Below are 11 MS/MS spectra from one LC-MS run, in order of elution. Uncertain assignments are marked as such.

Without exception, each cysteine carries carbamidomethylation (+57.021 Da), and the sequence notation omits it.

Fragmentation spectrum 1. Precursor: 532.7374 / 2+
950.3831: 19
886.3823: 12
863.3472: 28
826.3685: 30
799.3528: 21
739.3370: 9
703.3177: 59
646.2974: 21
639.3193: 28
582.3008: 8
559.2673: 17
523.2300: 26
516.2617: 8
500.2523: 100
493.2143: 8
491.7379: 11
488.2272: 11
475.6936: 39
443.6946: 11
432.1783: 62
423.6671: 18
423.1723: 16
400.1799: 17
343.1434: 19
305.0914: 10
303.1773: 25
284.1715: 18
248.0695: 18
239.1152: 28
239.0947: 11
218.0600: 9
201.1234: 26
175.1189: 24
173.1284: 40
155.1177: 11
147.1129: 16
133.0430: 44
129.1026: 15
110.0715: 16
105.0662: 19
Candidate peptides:
* LSCGSAGM(+15.99)HK picked at isotope +1: 0.99
Modified residues: oxidation on M8
Molecular formula: C41H70N14O15S2
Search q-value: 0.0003
Peak assignments:
950.3831: 19 = y9
886.3823: 12 = y9-CH4SO
863.3472: 28 = y8
826.3685: 30 = n/a
799.3528: 21 = y8-CH4SO
739.3370: 9 = n/a
703.3177: 59 = y7
646.2974: 21 = y6
639.3193: 28 = y7-CH4SO
582.3008: 8 = y6-CH4SO
559.2673: 17 = y5
523.2300: 26 = parent-H2O^2+
516.2617: 8 = n/a
500.2523: 100 = n/a
493.2143: 8 = n/a
491.7379: 11 = n/a
488.2272: 11 = y4
475.6936: 39 = y9^2+
443.6946: 11 = y9-CH4SO^2+
432.1783: 62 = y8^2+
423.6671: 18 = y8-NH3^2+
423.1723: 16 = y8-H2O^2+
400.1799: 17 = y8-CH4SO^2+
343.1434: 19 = b3-H2O
305.0914: 10 = internal-SCG
303.1773: 25 = n/a
284.1715: 18 = y2
248.0695: 18 = internal-SC
239.1152: 28 = n/a
239.0947: 11 = n/a
218.0600: 9 = internal-CG
201.1234: 26 = b2
175.1189: 24 = n/a
173.1284: 40 = a2
155.1177: 11 = n/a
147.1129: 16 = y1
133.0430: 44 = imm(C(cam))
129.1026: 15 = y1-H2O
110.0715: 16 = imm(H)
105.0662: 19 = n/a

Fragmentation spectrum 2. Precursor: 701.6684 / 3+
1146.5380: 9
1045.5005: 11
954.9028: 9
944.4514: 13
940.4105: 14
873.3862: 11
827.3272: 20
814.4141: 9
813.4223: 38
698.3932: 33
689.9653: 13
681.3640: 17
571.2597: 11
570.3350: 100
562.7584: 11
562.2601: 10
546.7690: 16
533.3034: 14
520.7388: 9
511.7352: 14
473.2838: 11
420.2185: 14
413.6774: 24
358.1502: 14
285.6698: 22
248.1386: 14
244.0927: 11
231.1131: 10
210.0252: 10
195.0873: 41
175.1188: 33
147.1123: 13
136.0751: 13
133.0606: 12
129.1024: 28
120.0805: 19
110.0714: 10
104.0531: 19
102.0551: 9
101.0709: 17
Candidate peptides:
* QFSSHQELTTMDQPGQLR: 0.90
Modified residues: none
Molecular formula: C88H139N27O31S
Mass error: -0.8 ppm
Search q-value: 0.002
Specificity: one end was not made by the enzyme
Peak assignments:
1146.5380: 9 = y10
1045.5005: 11 = y9
954.9028: 9 = n/a
944.4514: 13 = y8
940.4105: 14 = b8-NH3
873.3862: 11 = n/a
827.3272: 20 = b7-NH3
814.4141: 9 = n/a
813.4223: 38 = y7
698.3932: 33 = y6
689.9653: 13 = n/a
681.3640: 17 = y6-NH3
571.2597: 11 = b10-H2O^2+
570.3350: 100 = y5
562.7584: 11 = n/a
562.2601: 10 = n/a
546.7690: 16 = n/a
533.3034: 14 = n/a
520.7388: 9 = b9-H2O^2+
511.7352: 14 = n/a
473.2838: 11 = y4
420.2185: 14 = n/a
413.6774: 24 = b7-H2O^2+
358.1502: 14 = n/a
285.6698: 22 = y5^2+
248.1386: 14 = a2
244.0927: 11 = internal-DQ
231.1131: 10 = n/a
210.0252: 10 = n/a
195.0873: 41 = n/a
175.1188: 33 = y1
147.1123: 13 = n/a
136.0751: 13 = n/a
133.0606: 12 = n/a
129.1024: 28 = n/a
120.0805: 19 = imm(F)
110.0714: 10 = imm(H)
104.0531: 19 = imm(M)
102.0551: 9 = imm(E)
101.0709: 17 = a1

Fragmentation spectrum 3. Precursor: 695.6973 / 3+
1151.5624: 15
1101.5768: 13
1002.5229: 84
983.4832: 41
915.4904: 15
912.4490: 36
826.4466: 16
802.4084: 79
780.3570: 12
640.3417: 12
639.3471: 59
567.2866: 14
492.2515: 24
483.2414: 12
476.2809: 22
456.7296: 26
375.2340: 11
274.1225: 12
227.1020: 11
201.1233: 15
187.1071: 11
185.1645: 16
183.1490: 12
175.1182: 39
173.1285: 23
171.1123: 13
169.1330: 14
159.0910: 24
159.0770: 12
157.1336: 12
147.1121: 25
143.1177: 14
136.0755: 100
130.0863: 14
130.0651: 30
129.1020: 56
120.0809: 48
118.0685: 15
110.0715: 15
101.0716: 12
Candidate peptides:
* GTGRPVATGDAVSIYYTISR picked at isotope +1: 0.99
Modified residues: none
Molecular formula: C91H146N26O30
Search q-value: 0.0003
Source protein: peptidylprolyl isomerase (AXG93_2960s1260, A0A176W7B4)
Peak assignments:
1151.5624: 15 = n/a
1101.5768: 13 = n/a
1002.5229: 84 = y8
983.4832: 41 = b11
915.4904: 15 = y7
912.4490: 36 = b10
826.4466: 16 = n/a
802.4084: 79 = y6
780.3570: 12 = n/a
640.3417: 12 = n/a
639.3471: 59 = b7
567.2866: 14 = n/a
492.2515: 24 = b11^2+
483.2414: 12 = b11-H2O^2+
476.2809: 22 = y4
456.7296: 26 = b10^2+
375.2340: 11 = y3
274.1225: 12 = n/a
227.1020: 11 = n/a
201.1233: 15 = internal-SI
187.1071: 11 = internal-VS
185.1645: 16 = n/a
183.1490: 12 = n/a
175.1182: 39 = y1
173.1285: 23 = internal-SI-CO
171.1123: 13 = internal-VA
169.1330: 14 = n/a
159.0910: 24 = n/a
159.0770: 12 = b2
157.1336: 12 = n/a
147.1121: 25 = n/a
143.1177: 14 = internal-VA-CO
136.0755: 100 = imm(Y)
130.0863: 14 = n/a
130.0651: 30 = n/a
129.1020: 56 = n/a
120.0809: 48 = n/a
118.0685: 15 = n/a
110.0715: 15 = n/a
101.0716: 12 = n/a

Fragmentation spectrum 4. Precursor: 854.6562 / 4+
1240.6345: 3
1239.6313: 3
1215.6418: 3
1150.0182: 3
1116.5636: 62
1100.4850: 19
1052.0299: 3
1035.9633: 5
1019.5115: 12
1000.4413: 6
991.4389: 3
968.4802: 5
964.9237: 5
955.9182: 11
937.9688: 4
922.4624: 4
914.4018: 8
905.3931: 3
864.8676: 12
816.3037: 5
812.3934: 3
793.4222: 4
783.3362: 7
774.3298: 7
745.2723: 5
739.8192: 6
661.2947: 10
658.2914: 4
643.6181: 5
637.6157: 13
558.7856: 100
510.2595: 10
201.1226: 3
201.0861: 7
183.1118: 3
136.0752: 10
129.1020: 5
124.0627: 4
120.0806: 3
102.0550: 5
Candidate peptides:
* RNDDEDAKEELYSYVTAAEVPPEGFANVGTK picked at isotope +1: 0.99
Modified residues: none
Molecular formula: C148H224N38O55
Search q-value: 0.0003
Source protein: 60S ribosomal protein L31 (AXG93_4201s1530, A0A176WCJ7)
Peak assignments:
1240.6345: 3 = n/a
1239.6313: 3 = n/a
1215.6418: 3 = y12
1150.0182: 3 = b20^2+
1116.5636: 62 = y11
1100.4850: 19 = b19^2+
1052.0299: 3 = n/a
1035.9633: 5 = b18^2+
1019.5115: 12 = y10
1000.4413: 6 = b17^2+
991.4389: 3 = b17-H2O^2+
968.4802: 5 = n/a
964.9237: 5 = b16^2+
955.9182: 11 = b16-H2O^2+
937.9688: 4 = n/a
922.4624: 4 = y9
914.4018: 8 = b15^2+
905.3931: 3 = b15-H2O^2+
864.8676: 12 = b14^2+
816.3037: 5 = b7
812.3934: 3 = n/a
793.4222: 4 = y8
783.3362: 7 = b13^2+
774.3298: 7 = b13-H2O^2+
745.2723: 5 = b6
739.8192: 6 = b12^2+
661.2947: 10 = n/a
658.2914: 4 = b11^2+
643.6181: 5 = b16^3+
637.6157: 13 = n/a
558.7856: 100 = y11^2+
510.2595: 10 = y10^2+
201.1226: 3 = internal-VT
201.0861: 7 = internal-AE
183.1118: 3 = internal-VT-H2O
136.0752: 10 = imm(Y)
129.1020: 5 = y1-H2O
124.0627: 4 = n/a
120.0806: 3 = imm(F)
102.0550: 5 = imm(E)

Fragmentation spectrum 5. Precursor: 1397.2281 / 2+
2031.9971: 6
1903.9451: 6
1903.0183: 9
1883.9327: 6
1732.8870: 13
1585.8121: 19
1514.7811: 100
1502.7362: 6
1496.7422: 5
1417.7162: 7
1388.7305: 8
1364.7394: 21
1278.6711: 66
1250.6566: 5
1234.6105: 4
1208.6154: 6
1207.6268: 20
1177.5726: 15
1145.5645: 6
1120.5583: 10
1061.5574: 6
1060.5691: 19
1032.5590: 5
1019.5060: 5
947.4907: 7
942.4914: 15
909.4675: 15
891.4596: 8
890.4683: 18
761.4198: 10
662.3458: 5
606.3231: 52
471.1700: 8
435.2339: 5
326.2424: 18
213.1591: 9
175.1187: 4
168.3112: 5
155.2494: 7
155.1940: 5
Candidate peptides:
* LKEQYVEGLFAPPTVTEGNIPSQFK picked at isotope +1: 0.99
Modified residues: none
Molecular formula: C129H198N30O39
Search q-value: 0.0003
Source protein: Plastid lipid-associated protein/fibrillin conserved domain-containing protein (AXG93_4548s1220, A0A176W8V6)
Peak assignments:
2031.9971: 6 = n/a
1903.9451: 6 = n/a
1903.0183: 9 = b17
1883.9327: 6 = n/a
1732.8870: 13 = y16
1585.8121: 19 = y15
1514.7811: 100 = y14
1502.7362: 6 = n/a
1496.7422: 5 = n/a
1417.7162: 7 = y13
1388.7305: 8 = n/a
1364.7394: 21 = n/a
1278.6711: 66 = b11
1250.6566: 5 = n/a
1234.6105: 4 = n/a
1208.6154: 6 = n/a
1207.6268: 20 = b10
1177.5726: 15 = n/a
1145.5645: 6 = n/a
1120.5583: 10 = y10
1061.5574: 6 = n/a
1060.5691: 19 = b9
1032.5590: 5 = n/a
1019.5060: 5 = y9
947.4907: 7 = b8
942.4914: 15 = n/a
909.4675: 15 = n/a
891.4596: 8 = n/a
890.4683: 18 = b7
761.4198: 10 = b6
662.3458: 5 = b5
606.3231: 52 = y5
471.1700: 8 = n/a
435.2339: 5 = n/a
326.2424: 18 = n/a
213.1591: 9 = n/a
175.1187: 4 = n/a
168.3112: 5 = n/a
155.2494: 7 = n/a
155.1940: 5 = n/a

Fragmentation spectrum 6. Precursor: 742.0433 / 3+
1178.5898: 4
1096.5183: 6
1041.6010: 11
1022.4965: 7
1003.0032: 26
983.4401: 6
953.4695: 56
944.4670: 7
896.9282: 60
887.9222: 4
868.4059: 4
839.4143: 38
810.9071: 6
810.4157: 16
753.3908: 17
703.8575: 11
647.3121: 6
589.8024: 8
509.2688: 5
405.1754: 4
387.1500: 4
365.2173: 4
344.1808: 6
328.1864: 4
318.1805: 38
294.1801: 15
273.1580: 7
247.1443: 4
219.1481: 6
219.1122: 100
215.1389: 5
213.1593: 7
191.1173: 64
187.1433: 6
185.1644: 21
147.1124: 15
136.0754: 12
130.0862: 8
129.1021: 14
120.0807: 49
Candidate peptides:
* AFVIDGDVIDRPN(+0.98)GLMGSAFK picked at isotope +1: 0.90
Modified residues: deamidation on N13
Molecular formula: C99H155N25O31S
Source protein: Flavin-containing monooxygenase (MARPO_0122s0026, A0A2R6W9R8)
Peak assignments:
1178.5898: 4 = y11
1096.5183: 6 = n/a
1041.6010: 11 = n/a
1022.4965: 7 = y10
1003.0032: 26 = y19^2+
983.4401: 6 = n/a
953.4695: 56 = y18^2+
944.4670: 7 = y18-H2O^2+
896.9282: 60 = y17^2+
887.9222: 4 = y17-H2O^2+
868.4059: 4 = n/a
839.4143: 38 = y16^2+
810.9071: 6 = y15^2+
810.4157: 16 = y8
753.3908: 17 = y7
703.8575: 11 = y13^2+
647.3121: 6 = y12^2+
589.8024: 8 = y11^2+
509.2688: 5 = y5
405.1754: 4 = n/a
387.1500: 4 = internal-DGDV
365.2173: 4 = y3
344.1808: 6 = n/a
328.1864: 4 = internal-VID
318.1805: 38 = b3
294.1801: 15 = y2
273.1580: 7 = n/a
247.1443: 4 = internal-FV
219.1481: 6 = internal-FV-CO
219.1122: 100 = b2
215.1389: 5 = n/a
213.1593: 7 = internal-VI
191.1173: 64 = a2
187.1433: 6 = n/a
185.1644: 21 = internal-VI-CO
147.1124: 15 = y1
136.0754: 12 = n/a
130.0862: 8 = y1-NH3
129.1021: 14 = y1-H2O
120.0807: 49 = imm(F)

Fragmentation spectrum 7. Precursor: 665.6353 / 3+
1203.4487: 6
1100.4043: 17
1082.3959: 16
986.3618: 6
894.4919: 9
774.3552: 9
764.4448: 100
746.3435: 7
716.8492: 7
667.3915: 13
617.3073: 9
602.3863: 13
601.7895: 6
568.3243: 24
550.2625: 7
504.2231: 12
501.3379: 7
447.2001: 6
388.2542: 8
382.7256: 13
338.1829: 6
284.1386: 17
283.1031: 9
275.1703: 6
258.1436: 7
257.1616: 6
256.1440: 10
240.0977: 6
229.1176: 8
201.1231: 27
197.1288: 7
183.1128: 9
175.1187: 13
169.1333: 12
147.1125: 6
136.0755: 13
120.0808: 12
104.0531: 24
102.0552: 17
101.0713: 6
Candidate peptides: unknown

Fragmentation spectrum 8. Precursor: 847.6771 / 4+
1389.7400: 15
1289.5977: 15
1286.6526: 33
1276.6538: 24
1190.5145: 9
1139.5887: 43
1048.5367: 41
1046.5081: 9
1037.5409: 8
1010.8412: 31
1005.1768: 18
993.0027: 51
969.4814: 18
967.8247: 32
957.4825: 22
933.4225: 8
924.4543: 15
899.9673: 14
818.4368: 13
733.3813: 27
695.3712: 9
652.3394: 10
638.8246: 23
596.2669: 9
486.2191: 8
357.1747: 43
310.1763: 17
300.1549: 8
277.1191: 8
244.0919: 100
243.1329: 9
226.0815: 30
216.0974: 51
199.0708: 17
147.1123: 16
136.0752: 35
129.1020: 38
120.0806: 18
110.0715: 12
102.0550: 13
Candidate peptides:
* NELEGGSKPDYVIADYFVLHGITETTNLYK picked at isotope +1: 0.99
Modified residues: none
Molecular formula: C154H232N36O50
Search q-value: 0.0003
Source protein: Glycosyltransferase (AXG93_2145s1990, A0A176VYL1)
Peak assignments:
1389.7400: 15 = y12
1289.5977: 15 = b12
1286.6526: 33 = y22^2+
1276.6538: 24 = y11
1190.5145: 9 = b11
1139.5887: 43 = y10
1048.5367: 41 = y28^3+
1046.5081: 9 = n/a
1037.5409: 8 = n/a
1010.8412: 31 = y27^3+
1005.1768: 18 = n/a
993.0027: 51 = y17^2+
969.4814: 18 = y8
967.8247: 32 = y26^3+
957.4825: 22 = y16^2+
933.4225: 8 = n/a
924.4543: 15 = n/a
899.9673: 14 = y15^2+
818.4368: 13 = y14^2+
733.3813: 27 = n/a
695.3712: 9 = y12^2+
652.3394: 10 = n/a
638.8246: 23 = y11^2+
596.2669: 9 = n/a
486.2191: 8 = b4
357.1747: 43 = b3
310.1763: 17 = y2
300.1549: 8 = internal-LEG
277.1191: 8 = n/a
244.0919: 100 = b2
243.1329: 9 = internal-EL
226.0815: 30 = b2-H2O
216.0974: 51 = a2
199.0708: 17 = n/a
147.1123: 16 = y1
136.0752: 35 = imm(Y)
129.1020: 38 = y1-H2O
120.0806: 18 = imm(F)
110.0715: 12 = imm(H)
102.0550: 13 = imm(E)

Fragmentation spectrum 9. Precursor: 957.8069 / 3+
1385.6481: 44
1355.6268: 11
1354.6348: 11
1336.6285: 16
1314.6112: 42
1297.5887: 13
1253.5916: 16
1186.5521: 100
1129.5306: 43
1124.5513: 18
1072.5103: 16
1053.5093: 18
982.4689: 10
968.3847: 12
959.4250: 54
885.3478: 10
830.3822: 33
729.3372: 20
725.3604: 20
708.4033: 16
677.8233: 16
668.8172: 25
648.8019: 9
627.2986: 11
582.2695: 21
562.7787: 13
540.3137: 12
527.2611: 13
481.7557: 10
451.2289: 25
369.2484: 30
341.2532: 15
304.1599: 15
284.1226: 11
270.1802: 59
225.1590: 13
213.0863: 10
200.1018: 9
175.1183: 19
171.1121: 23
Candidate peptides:
* VAVVGGGP(+15.99)AGGCAAETLAQGGIETFMFER picked at isotope +3: 0.90
Modified residues: oxidation on P8
Molecular formula: C123H194N34O41S2
Peak assignments:
1385.6481: 44 = y12
1355.6268: 11 = n/a
1354.6348: 11 = n/a
1336.6285: 16 = n/a
1314.6112: 42 = y11
1297.5887: 13 = y11-NH3
1253.5916: 16 = n/a
1186.5521: 100 = y10
1129.5306: 43 = y9
1124.5513: 18 = n/a
1072.5103: 16 = y8
1053.5093: 18 = n/a
982.4689: 10 = n/a
968.3847: 12 = n/a
959.4250: 54 = y7
885.3478: 10 = n/a
830.3822: 33 = y6
729.3372: 20 = y5
725.3604: 20 = n/a
708.4033: 16 = n/a
677.8233: 16 = n/a
668.8172: 25 = n/a
648.8019: 9 = y11-H2O^2+
627.2986: 11 = n/a
582.2695: 21 = y4
562.7787: 13 = n/a
540.3137: 12 = b7
527.2611: 13 = n/a
481.7557: 10 = n/a
451.2289: 25 = y3
369.2484: 30 = b4
341.2532: 15 = a4
304.1599: 15 = y2
284.1226: 11 = n/a
270.1802: 59 = b3
225.1590: 13 = n/a
213.0863: 10 = n/a
200.1018: 9 = internal-AQ
175.1183: 19 = y1
171.1121: 23 = b2

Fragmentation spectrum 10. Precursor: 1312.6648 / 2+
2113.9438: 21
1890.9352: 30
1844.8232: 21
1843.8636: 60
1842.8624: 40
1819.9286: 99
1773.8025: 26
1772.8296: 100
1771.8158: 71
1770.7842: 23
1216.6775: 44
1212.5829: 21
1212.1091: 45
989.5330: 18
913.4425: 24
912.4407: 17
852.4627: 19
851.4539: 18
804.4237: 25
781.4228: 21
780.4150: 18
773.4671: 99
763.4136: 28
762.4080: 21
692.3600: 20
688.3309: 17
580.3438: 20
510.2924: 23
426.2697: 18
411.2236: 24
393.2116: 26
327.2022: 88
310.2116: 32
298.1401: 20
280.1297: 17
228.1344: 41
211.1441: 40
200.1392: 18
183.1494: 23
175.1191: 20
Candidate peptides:
* NLVVSGYAPEYDVGGITDPFLQIR picked at isotope +1: 0.90
Modified residues: none
Molecular formula: C120H183N29O37
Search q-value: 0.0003
Source protein: AP-1 complex subunit gamma (AXG93_684s1310, A0A176W8X5)
Peak assignments:
2113.9438: 21 = n/a
1890.9352: 30 = y17
1844.8232: 21 = n/a
1843.8636: 60 = n/a
1842.8624: 40 = n/a
1819.9286: 99 = y16
1773.8025: 26 = n/a
1772.8296: 100 = n/a
1771.8158: 71 = n/a
1770.7842: 23 = n/a
1216.6775: 44 = y11
1212.5829: 21 = n/a
1212.1091: 45 = n/a
989.5330: 18 = y8
913.4425: 24 = n/a
912.4407: 17 = n/a
852.4627: 19 = n/a
851.4539: 18 = n/a
804.4237: 25 = b8
781.4228: 21 = n/a
780.4150: 18 = n/a
773.4671: 99 = y6
763.4136: 28 = n/a
762.4080: 21 = n/a
692.3600: 20 = n/a
688.3309: 17 = n/a
580.3438: 20 = n/a
510.2924: 23 = n/a
426.2697: 18 = b4
411.2236: 24 = n/a
393.2116: 26 = n/a
327.2022: 88 = b3
310.2116: 32 = n/a
298.1401: 20 = internal-APE
280.1297: 17 = internal-APE-H2O
228.1344: 41 = b2
211.1441: 40 = n/a
200.1392: 18 = a2
183.1494: 23 = n/a
175.1191: 20 = y1

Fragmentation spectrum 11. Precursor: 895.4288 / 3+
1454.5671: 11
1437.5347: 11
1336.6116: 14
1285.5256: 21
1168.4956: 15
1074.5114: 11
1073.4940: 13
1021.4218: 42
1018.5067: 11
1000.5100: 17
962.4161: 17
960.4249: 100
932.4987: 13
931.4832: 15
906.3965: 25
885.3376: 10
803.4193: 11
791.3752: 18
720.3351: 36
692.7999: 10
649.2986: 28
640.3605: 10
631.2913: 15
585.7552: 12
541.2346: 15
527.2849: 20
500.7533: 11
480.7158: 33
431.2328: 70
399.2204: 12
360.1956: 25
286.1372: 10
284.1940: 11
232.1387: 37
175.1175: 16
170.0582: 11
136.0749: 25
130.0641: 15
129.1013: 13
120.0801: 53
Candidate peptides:
* YCFGDEITLADVLLIPQM(+15.99)NNANR picked at isotope +1: 0.35
* none of these: 0.65
Peak assignments:
1454.5671: 11 = n/a
1437.5347: 11 = n/a
1336.6116: 14 = n/a
1285.5256: 21 = b11
1168.4956: 15 = n/a
1074.5114: 11 = n/a
1073.4940: 13 = n/a
1021.4218: 42 = n/a
1018.5067: 11 = n/a
1000.5100: 17 = n/a
962.4161: 17 = n/a
960.4249: 100 = y8
932.4987: 13 = n/a
931.4832: 15 = n/a
906.3965: 25 = n/a
885.3376: 10 = b7
803.4193: 11 = n/a
791.3752: 18 = n/a
720.3351: 36 = n/a
692.7999: 10 = n/a
649.2986: 28 = n/a
640.3605: 10 = n/a
631.2913: 15 = n/a
585.7552: 12 = n/a
541.2346: 15 = n/a
527.2849: 20 = n/a
500.7533: 11 = n/a
480.7158: 33 = y8^2+
431.2328: 70 = n/a
399.2204: 12 = internal-LADV
360.1956: 25 = y3
286.1372: 10 = internal-ADV
284.1940: 11 = n/a
232.1387: 37 = n/a
175.1175: 16 = y1
170.0582: 11 = n/a
136.0749: 25 = imm(Y)
130.0641: 15 = n/a
129.1013: 13 = n/a
120.0801: 53 = imm(F)

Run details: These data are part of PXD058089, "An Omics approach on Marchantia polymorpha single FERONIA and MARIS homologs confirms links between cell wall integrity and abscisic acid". Sample species: Marchantia polymorpha. Conditions of this sample: run type: fraction series; material: thallus with rhizoids; pooled conditions: Tak-1, Tak-2, Mpfer-1, Mpmri-1; extract: strong cation exchange fractionation; fraction: SCX fraction 8. The digesting enzyme was trypsin. Spectra were recorded on Q Exactive Plus using HCD fragmentation.